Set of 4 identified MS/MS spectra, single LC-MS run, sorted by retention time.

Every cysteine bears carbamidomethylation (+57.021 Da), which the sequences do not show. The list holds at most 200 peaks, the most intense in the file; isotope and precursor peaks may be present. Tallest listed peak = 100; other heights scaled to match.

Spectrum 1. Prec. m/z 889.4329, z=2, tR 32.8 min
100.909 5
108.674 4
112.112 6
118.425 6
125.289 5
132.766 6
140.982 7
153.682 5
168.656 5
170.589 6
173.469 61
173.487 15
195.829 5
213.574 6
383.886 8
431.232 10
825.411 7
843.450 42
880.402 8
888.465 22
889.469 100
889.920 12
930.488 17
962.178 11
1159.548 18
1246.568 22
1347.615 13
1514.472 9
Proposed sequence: IAVM(+15.99)TSGGDSPGMNAVVR
Confidence in the match: 0.90
Assignments: 431.23 b4, 843.45 y8, 930.49 y9, 1159.55 y12, 1246.57 y13, 1347.62 y14

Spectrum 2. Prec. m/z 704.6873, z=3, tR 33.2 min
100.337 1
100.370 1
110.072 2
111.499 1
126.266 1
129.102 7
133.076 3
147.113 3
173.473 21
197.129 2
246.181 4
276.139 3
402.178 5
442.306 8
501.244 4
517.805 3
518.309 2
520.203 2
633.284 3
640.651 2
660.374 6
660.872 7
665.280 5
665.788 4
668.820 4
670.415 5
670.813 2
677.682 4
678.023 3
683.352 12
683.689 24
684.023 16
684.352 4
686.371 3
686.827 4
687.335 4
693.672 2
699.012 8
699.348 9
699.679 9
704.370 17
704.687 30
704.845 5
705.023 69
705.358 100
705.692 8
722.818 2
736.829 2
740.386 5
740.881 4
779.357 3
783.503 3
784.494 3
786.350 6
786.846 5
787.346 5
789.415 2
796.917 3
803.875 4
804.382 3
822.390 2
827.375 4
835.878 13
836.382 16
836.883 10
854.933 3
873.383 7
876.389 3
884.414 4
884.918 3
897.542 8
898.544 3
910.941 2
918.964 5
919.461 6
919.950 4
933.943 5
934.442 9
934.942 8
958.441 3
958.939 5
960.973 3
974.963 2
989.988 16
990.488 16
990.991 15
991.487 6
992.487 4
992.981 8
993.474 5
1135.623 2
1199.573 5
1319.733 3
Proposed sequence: KM(+15.99)EDICPSTHNLEVPVVK
Confidence in the match: 0.99
Assignments: 110.07 immonium H, 129.10 y1-H2O, 147.11 y1, 246.18 y2, 276.14 b2, 442.31 y4, 517.81 y9²⁺, 518.31 y9²⁺ iso1, 520.20 b4, 633.28 b5, 660.37 y12²⁺, 660.87 y12²⁺ iso1, 665.28 b11²⁺, 665.79 b11²⁺ iso1, 670.42 y6, 683.35 precursor-CH4SO³⁺, 683.69 precursor-CH4SO³⁺ iso1, 684.02 precursor-CH4SO³⁺ iso2, 684.35 precursor-CH4SO³⁺ iso3, 699.01 precursor-NH3³⁺, 699.35 precursor-NH3³⁺ iso1, 699.68 precursor-NH3³⁺ iso2, 704.69 precursor³⁺, 705.02 precursor³⁺ iso1, 705.36 precursor³⁺ iso2, 705.69 precursor³⁺ iso3, 740.39 y13²⁺, 783.50 y7, 786.35 b13²⁺, 786.85 b13²⁺ iso1, 787.35 b13²⁺ iso2, 796.92 y14²⁺, 827.38 b14-NH3²⁺, 835.88 b14²⁺, 836.38 b14²⁺ iso1, 836.88 b14²⁺ iso2, 884.41 b15²⁺, 884.92 b15²⁺ iso1, 897.54 y8, 898.54 y8 iso1, 918.96 y16²⁺, 919.46 y16²⁺ iso1, 933.94 b16²⁺, 934.44 b16²⁺ iso1, 934.94 b16²⁺ iso2, 974.96 b17-NH3²⁺, 1319.73 y12

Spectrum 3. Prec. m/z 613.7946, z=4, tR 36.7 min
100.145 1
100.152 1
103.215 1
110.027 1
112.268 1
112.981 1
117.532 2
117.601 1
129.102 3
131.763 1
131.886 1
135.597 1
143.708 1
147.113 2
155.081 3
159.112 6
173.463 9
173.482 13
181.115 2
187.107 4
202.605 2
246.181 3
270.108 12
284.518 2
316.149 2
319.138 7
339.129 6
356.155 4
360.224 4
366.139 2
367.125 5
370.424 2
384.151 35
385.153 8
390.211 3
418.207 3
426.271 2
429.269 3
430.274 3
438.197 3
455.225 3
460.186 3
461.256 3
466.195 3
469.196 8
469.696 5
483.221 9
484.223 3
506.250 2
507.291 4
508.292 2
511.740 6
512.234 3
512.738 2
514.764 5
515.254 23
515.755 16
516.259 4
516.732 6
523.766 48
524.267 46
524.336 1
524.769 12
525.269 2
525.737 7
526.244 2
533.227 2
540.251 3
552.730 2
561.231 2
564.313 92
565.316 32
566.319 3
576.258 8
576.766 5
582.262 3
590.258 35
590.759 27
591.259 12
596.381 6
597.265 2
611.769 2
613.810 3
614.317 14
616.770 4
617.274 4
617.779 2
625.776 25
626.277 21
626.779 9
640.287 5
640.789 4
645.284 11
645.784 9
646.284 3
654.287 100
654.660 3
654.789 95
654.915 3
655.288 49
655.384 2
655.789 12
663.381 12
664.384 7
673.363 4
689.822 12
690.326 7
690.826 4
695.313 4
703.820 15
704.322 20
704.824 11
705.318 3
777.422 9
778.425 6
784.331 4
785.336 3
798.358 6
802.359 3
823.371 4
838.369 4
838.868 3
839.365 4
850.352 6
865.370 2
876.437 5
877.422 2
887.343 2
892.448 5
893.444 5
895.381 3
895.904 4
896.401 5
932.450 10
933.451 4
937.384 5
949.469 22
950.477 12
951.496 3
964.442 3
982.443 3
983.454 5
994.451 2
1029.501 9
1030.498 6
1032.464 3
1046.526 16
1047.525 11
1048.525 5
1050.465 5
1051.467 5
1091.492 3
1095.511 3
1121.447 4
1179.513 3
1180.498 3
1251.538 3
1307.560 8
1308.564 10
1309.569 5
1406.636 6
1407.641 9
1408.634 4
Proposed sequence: SVEMHHESLEAGVPGDNVGFNVK
Confidence in the match: 0.99
Assignments: 129.10 y1-H2O, 147.11 y1, 155.08 int PG, 159.11 a2, 187.11 b2, 246.18 y2, 270.11 int PGD, 316.15 b3, 319.14 int GFN, 360.22 y3, 384.15 int PGDN, 385.15 int PGDN iso1, 418.21 int NVGF, 460.19 b8-H2O²⁺, 469.20 b8²⁺, 469.70 b8²⁺ iso1, 483.22 int PGDNV, 484.22 int PGDNV iso1, 507.29 y4, 508.29 y4 iso1, 514.76 y10-H2O²⁺, 515.25 y10-NH3²⁺, 515.76 y10-NH3²⁺ iso1, 516.26 y10-NH3²⁺ iso2, 516.73 b9-H2O²⁺, 523.77 y10²⁺, 524.27 y10²⁺ iso1, 524.77 y10²⁺ iso2, 525.27 y10²⁺ iso3, 525.74 b9²⁺, 564.31 y5, 565.32 y5 iso1, 566.32 y5 iso2, 590.26 b10²⁺, 590.76 b10²⁺ iso1, 591.26 b10²⁺ iso2, 597.27 b17³⁺, 616.77 b11-H2O²⁺, 617.27 b11-H2O²⁺ iso1, 617.78 b11-H2O²⁺ iso2, 625.78 b11²⁺, 626.28 b11²⁺ iso1, 626.78 b11²⁺ iso2, 645.28 b12-H2O²⁺, 645.78 b12-H2O²⁺ iso1, 646.28 b12-H2O²⁺ iso2, 654.29 b12²⁺, 654.79 b12²⁺ iso1, 655.29 b12²⁺ iso2, 655.79 b12²⁺ iso3, 663.38 y6, 664.38 y6 iso1, 703.82 b13²⁺, 704.32 b13²⁺ iso1, 704.82 b13²⁺ iso2, 777.42 y7, 778.43 y7 iso1, 838.37 b16²⁺, 838.87 b16²⁺ iso1, 839.37 b16²⁺ iso2, 850.35 b7, 892.45 y8, 893.44 y8 iso1, 932.45 y9-NH3, 933.45 y9-NH3 iso1, 937.38 b8, 949.47 y9, 950.48 y9 iso1, 964.44 b19-H2O²⁺, 1029.50 y10-NH3, 1030.50 y10-NH3 iso1, 1032.46 b9-H2O, 1046.53 y10, 1047.53 y10 iso1, 1048.53 y10 iso2, 1050.47 b9, 1051.47 b9 iso1, 1179.51 b10, 1307.56 b12, 1308.56 b12 iso1, 1309.57 b12 iso2, 1406.64 b13, 1407.64 b13 iso1, 1408.63 b13 iso2

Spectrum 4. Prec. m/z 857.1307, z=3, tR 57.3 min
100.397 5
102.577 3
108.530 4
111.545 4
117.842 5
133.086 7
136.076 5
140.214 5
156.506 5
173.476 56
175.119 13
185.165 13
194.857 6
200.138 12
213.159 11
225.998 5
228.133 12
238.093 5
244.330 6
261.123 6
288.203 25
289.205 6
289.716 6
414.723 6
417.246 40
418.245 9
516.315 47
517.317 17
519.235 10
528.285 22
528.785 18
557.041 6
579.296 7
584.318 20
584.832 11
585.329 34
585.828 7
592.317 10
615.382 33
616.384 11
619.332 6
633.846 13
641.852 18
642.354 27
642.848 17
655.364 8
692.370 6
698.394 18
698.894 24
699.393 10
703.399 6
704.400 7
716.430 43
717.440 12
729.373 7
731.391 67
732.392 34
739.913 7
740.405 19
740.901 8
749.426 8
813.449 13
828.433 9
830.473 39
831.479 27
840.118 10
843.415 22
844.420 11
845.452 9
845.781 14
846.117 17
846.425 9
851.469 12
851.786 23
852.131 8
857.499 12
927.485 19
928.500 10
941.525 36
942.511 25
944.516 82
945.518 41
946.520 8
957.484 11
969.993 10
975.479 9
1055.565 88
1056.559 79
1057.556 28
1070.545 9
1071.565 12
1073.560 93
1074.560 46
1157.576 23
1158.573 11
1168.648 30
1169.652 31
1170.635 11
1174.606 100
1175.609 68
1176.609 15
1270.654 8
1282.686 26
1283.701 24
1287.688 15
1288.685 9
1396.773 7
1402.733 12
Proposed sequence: LVYAHFPININLTENNTVVEIR
Confidence in the match: 0.99
Assignments: 136.08 immonium Y, 175.12 y1, 185.17 a2, 200.14 int IN-CO, 213.16 b2, 228.13 int IN, 288.20 y2, 289.21 y2 iso1, 414.72 b7²⁺, 417.25 y3, 418.25 y3 iso1, 516.32 y4, 517.32 y4 iso1, 519.24 int YAHF, 528.29 b9²⁺, 528.79 b9²⁺ iso1, 579.30 y10-NH3²⁺, 584.32 b5, 584.83 b10²⁺, 615.38 y5, 616.38 y5 iso1, 641.85 b11²⁺, 642.35 b11²⁺ iso1, 692.37 y12-H2O²⁺, 698.39 b12²⁺, 698.89 b12²⁺ iso1, 699.39 b12²⁺ iso2, 716.43 y6, 731.39 b6, 732.39 b6 iso1, 739.91 b13-H2O²⁺, 740.41 b13-NH3²⁺, 740.90 b13-NH3²⁺ iso1, 828.43 b7, 830.47 y7, 831.48 y7 iso1, 927.49 b16²⁺, 941.53 b8, 944.52 y8, 945.52 y8 iso1, 946.52 y8 iso2, 1055.57 b9, 1056.56 b9 iso1, 1057.56 b9 iso2, 1073.56 y9, 1074.56 y9 iso1, 1157.58 y10-NH3, 1158.57 y10-NH3 iso1, 1168.65 b10, 1169.65 b10 iso1, 1174.61 y10, 1175.61 y10 iso1, 1176.61 y10 iso2, 1270.65 y11-NH3, 1282.69 b11, 1287.69 y11, 1288.69 y11 iso1

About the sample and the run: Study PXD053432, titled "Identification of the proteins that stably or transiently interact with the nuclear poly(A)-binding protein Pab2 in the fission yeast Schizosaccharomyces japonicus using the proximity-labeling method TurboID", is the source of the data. The sample originates from Schizosaccharomyces japonicus. Cells lysed in RIPA buffer; biotinylated proteins captured on streptavidin beads, trypsin-digested, desalted on SOLAµ plates; label-free nanoLC-MS/MS (Easy-nLC 1200, 60-min C18 gradient) on Orbitrap Fusion; MaxQuant search. Sample conditions: material: vegetative cells; genotype: Pab2-TurboID fusion; treatment: bait: Pab2-TurboID proximity labeling; extract: streptavidin enrichment of biotinylated proteins. Enzyme: trypsin. How were the spectra acquired? On Orbitrap Fusion, using HCD.